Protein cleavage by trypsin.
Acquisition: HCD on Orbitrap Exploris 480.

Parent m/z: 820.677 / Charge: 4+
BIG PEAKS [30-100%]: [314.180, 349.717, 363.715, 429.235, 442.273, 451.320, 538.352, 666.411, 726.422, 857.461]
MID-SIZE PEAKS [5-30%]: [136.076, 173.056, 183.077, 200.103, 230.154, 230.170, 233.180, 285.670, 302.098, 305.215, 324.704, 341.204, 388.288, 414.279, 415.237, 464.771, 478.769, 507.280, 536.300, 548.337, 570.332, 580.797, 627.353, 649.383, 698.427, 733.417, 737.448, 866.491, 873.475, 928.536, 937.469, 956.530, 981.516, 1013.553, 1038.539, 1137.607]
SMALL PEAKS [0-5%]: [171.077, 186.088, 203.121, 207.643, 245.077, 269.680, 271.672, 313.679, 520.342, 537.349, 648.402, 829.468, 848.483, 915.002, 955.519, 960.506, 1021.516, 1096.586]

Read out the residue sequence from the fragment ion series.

The precursor, m/z 820.677 with charge state 4+, has neutral mass 3278.679 Da.

y-ion series, C-terminus onward, starting at 19.018 (water plus a proton):
y1 451.320: +432.302 = K(+304.21)
y2 538.352: +87.032 = S
y3 666.411: +128.059 = Q
y4 737.448: +71.037 = A
y5 866.491: +129.043 = E
y6 981.516: +115.025 = D
y7 1038.539: +57.023 = G
y8 1137.607: +99.068 = V
Spacing between the final y ion and MH+: 2142.08 = an unread stretch

b ladder, read from the N-terminal end, beginning with a proton (1.007):
b1 442.273: +441.266 = H with the terminal +304.21
b2 570.332: +128.059 = Q
b3 627.353: +57.021 = G
b4 726.422: +99.069 = V
b5 857.461: +131.039 = M
b6 956.530: +99.069 = V
b7 1013.553: +57.023 = G

From b 1013.553, y 1137.607 and the neutral mass: 1129.53 = an unread stretch

From these steps alone: [TMTpro]-HQGVMVG<gap 1129.53>VGDEAQSK[TMTpro].

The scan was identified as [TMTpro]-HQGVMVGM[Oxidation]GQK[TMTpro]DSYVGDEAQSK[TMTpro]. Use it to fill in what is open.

The gap of 1129.53 is M[Oxidation]GQK[TMTpro]DSY, calculated 1129.540.
Whole peptide: calculated 3278.685 Da, measured 3278.679.

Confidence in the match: near certain
Peak annotations: 451.320 (y1 +K[TMTpro]), 538.352 (y2 +S), 269.680 (y2²⁺), 666.411 (y3 +Q), 737.448 (y4 +A), 866.491 (y5 +E), 981.516 (y6 +D), 1038.539 (y7 +G), 1137.607 (y8 +V), 442.273 (b1 +[TMTpro]-H), 570.332 (b2 +Q), 285.670 (b2²⁺), 627.353 (b3 +G), 314.180 (b3²⁺), 726.422 (b4 +V), 363.715 (b4²⁺), 857.461 (b5 +M), 429.235 (b5²⁺), 956.530 (b6 +V), 478.769 (b6²⁺), 1013.553 (b7 +G), 507.280 (b7²⁺), 580.797 (b8²⁺ +M[Oxidation]), 520.342 (y2-H2O), 648.402 (y3-H2O), 649.383 (y3-NH3), 324.704 (y3-H2O²⁺), 848.483 (y5-H2O), 1021.516 (y7-NH3), 1096.586 (b8-CH4SO), 414.279 (a1), 698.427 (a4), 829.468 (a5), 928.536 (a6), 173.056 (internal GD), 186.088 (internal QG), 200.103 (internal AQ), 245.077 (internal DE), 302.098 (internal GDE), 548.337 (internal K[TMTpro]D), 733.417 (internal GQK[TMTpro]D), 136.076 (Imm-Y), 305.215 (intact tag)